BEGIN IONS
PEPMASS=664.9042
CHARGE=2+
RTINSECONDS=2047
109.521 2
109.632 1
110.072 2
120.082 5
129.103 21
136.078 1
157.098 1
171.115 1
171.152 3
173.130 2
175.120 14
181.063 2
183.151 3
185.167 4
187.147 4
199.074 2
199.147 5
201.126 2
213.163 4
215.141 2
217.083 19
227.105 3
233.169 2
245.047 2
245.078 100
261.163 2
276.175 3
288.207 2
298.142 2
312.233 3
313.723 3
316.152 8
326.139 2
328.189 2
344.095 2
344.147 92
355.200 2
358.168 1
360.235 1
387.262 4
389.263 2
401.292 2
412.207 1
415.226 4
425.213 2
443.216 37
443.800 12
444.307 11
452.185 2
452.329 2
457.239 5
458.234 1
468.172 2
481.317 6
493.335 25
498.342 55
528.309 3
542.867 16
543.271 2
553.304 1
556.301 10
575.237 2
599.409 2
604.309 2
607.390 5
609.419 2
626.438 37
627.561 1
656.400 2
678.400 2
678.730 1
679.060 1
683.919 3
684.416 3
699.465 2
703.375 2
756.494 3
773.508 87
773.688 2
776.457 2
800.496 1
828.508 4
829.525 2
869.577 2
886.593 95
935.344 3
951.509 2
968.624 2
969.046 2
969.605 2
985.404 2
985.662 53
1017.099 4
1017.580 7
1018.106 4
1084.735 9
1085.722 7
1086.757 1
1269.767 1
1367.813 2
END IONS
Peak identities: {"245.08": "b2", "886.59": "y7", "344.15": "b3", "773.51": "y6", "498.34": "y4", "985.66": "y8", "626.44": "y5", "443.22": "b4", "493.34": "y8 2+", "217.08": "a2", "542.87": "y9 2+", "175.12": "y1", "443.80": "y7 2+", "556.30": "b5", "1084.74": "y9", "316.15": "a3", "481.32": "y4-NH3", "607.39": "y10 2+", "199.15": "internal VV", "120.08": "immonium F", "213.16": "internal VL", "387.26": "y6 2+", "185.17": "internal VL-CO", "171.15": "internal VV-CO", "276.18": "internal FK", "312.23": "internal VVL", "313.72": "y5 2+", "528.31": "a5", "288.21": "y2", "261.16": "internal LF", "328.19": "internal EVV", "703.38": "b6", "401.29": "y3", "452.33": "internal KPLL", "326.14": "b3-H2O"}
Sequence: DEVVLFKPLLR [99%]
Modifications: none; Calculated mass: 1327.7864 Da; Mass error: +5.6 ppm; Bond coverage: 10 of 10; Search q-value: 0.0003; From protein: Chaperone protein ClpB (clpB, A0A4P6HKD8); Position in protein: 768-778

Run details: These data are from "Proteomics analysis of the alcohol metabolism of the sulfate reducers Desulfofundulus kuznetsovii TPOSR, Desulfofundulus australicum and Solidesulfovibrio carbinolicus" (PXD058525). Sample conditions: material: cells; genotype: wild type; treatment: electron donor: methanol; dose: 20 mM; medium: sulfate basal medium with cobalt and vitamin B12; time: mid-exponential phase. The peptides result from digestion with trypsin. Recorded with HCD fragmentation (instrument: Orbitrap Exploris 480).